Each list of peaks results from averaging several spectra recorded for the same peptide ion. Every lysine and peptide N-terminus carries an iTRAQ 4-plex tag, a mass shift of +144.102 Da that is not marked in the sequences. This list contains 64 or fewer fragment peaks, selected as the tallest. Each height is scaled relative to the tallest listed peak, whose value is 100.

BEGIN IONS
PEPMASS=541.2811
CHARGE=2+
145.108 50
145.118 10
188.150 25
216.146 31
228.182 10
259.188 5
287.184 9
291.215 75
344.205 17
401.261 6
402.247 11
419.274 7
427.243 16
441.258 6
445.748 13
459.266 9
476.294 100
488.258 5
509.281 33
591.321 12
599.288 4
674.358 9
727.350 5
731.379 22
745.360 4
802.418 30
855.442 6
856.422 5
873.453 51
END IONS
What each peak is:
291.215,y1
419.274,y2
476.294,y3
591.321,y4
216.146,b1
287.184,b2
344.205,b3
401.261,y2-H2O
402.247,y2-NH3
459.266,y3-NH3
674.358,y5-CH4SO
731.379,y6-CH4SO
802.418,y7-CH4SO
427.243,b4-CH4SO
599.288,b6-CH4SO
727.350,b7-CH4SO
188.150,a1
259.188,a2
509.281,precursor-CH4SO++
145.108,cleaved tag
Match: AAGM[Oxidation]DGQK
Confidence: 99%
Elemental formula: C38[13C]6H76N12[15N]2O15S | Monoisotopic mass: 1080.5477 Da | Explained intensity: 81% | Order taken from the database: none

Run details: Species: Arabidopsis thaliana. Fragmentation type: HCD.